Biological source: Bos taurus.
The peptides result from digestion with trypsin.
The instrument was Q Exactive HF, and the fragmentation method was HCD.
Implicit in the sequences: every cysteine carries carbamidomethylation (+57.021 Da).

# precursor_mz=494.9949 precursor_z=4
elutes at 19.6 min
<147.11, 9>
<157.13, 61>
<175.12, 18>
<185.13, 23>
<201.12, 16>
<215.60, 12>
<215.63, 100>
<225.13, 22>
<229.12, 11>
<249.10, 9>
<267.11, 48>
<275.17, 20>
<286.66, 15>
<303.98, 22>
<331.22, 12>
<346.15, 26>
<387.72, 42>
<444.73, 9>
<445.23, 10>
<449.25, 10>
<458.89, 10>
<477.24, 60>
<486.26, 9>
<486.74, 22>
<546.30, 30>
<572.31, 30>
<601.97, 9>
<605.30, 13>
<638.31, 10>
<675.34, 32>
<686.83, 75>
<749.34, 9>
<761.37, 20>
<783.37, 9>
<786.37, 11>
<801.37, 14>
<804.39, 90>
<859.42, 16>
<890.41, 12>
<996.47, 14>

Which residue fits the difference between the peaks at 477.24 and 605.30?
The difference is 128.06, which corresponds to glutamine (Q), residue mass 128.06.

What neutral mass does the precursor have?
Neutral mass: 1975.950 Da; formula: (m/z − 1.00728) × 4.

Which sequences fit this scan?
HEPLQPAAHHSAEPAEAGK
Assignment confidence: confident

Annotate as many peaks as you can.
147.11 y(1)
275.17 y(3)
572.31 y(6)
286.66 y(6)^2
859.42 y(9)
996.47 y(10)
638.31 y(13)^2
686.83 y(14)^2
267.11 b(2)
477.24 b(4)
605.30 b(5)
249.10 b(2)-H2O
346.15 b(3)-H2O
449.25 a(4)

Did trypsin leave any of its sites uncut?
There are none.

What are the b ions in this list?
b2, b4 and b5.

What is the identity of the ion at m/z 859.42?
The ion y(9) accounts for m/z 859.42: the last 9 residues (SAEPAEAGK), charge 1+.